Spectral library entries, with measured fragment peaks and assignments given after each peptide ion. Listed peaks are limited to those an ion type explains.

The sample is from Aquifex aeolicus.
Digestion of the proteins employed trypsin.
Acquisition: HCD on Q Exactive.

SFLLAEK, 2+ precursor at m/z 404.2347
[207.113,1.00] a2;
[235.108,0.15] b2;
[258.144,0.17] y2-H2O;
[276.156,0.10] y2;
[347.193,0.26] y3
Conf.: 99%

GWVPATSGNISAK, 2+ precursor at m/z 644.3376
[169.097,0.10] internal PA;
[197.129,0.03] internal VP;
[201.123,0.03] y2-NH3;
[216.113,0.17] a2;
[244.108,0.97] b2;
[270.144,0.04] internal PAT;
[305.183,0.04] y3;
[343.177,0.05] b3;
[464.250,0.17] y10-H2O++;
[473.253,0.40] y10++;
[522.786,0.04] y11++;
[528.242,0.05] internal PATSGN;
[589.337,0.04] y6;
[676.367,0.08] y7;
[777.402,0.39] y8;
[848.445,0.18] y9;
[927.494,0.05] y10-H2O;
[928.483,0.03] y10-NH3;
[945.499,1.00] y10;
[1044.568,0.05] y11
Conf.: 99%

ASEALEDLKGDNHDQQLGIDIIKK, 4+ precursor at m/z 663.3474
[159.076,0.58] b2;
[270.108,0.38] b3-H2O;
[275.208,0.38] y2;
[288.119,0.42] b3;
[501.376,0.22] y4;
[601.281,0.23] b6;
[616.402,0.25] y5;
[761.422,0.19] y13++;
[764.743,0.37] y20+++;
[786.507,0.49] y7;
[788.426,0.61] y21+++;
[788.754,1.00] y21+++ iso1;
[831.438,0.51] y22+++;
[847.449,0.33] y15++;
[847.949,0.39] y15++ iso1;
[860.448,0.48] y23+++;
[899.589,0.22] y8;
[1090.072,0.21] y19++
Conf.: 99%

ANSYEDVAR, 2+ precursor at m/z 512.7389
[158.092,0.08] a2;
[169.061,0.27] b2-NH3;
[174.087,0.04] internal NS-CO;
[175.119,0.18] y1;
[186.087,0.37] b2;
[202.082,0.05] internal NS;
[223.108,0.13] internal SY-CO;
[229.129,0.04] y2-NH3;
[246.156,0.10] y2;
[251.103,0.05] internal SY;
[255.109,0.13] b3-H2O;
[256.093,0.08] b3-NH3;
[273.120,0.14] b3;
[345.224,0.30] y3;
[411.194,0.05] y7-H2O++;
[460.251,0.37] y4;
[468.215,0.05] y8-H2O++;
[571.284,0.10] y5-H2O;
[589.294,0.91] y5;
[752.358,0.51] y6;
[821.373,0.06] y7-H2O;
[839.388,1.00] y7;
[936.409,0.06] y8-NH3;
[953.429,0.04] y8
Conf.: 99%

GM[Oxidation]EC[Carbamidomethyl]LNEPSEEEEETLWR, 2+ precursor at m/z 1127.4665
[175.118,0.10] y1;
[334.107,0.07] b3;
[361.200,0.08] y2;
[543.223,0.05] b5-CH4SO;
[575.330,0.06] y4;
[607.218,0.05] b5;
[850.298,0.06] b7;
[1307.577,0.05] y10;
[1404.626,1.00] y11;
[1533.664,0.24] y12;
[1647.732,0.23] y13;
[1760.763,0.07] y14
Conf.: 99%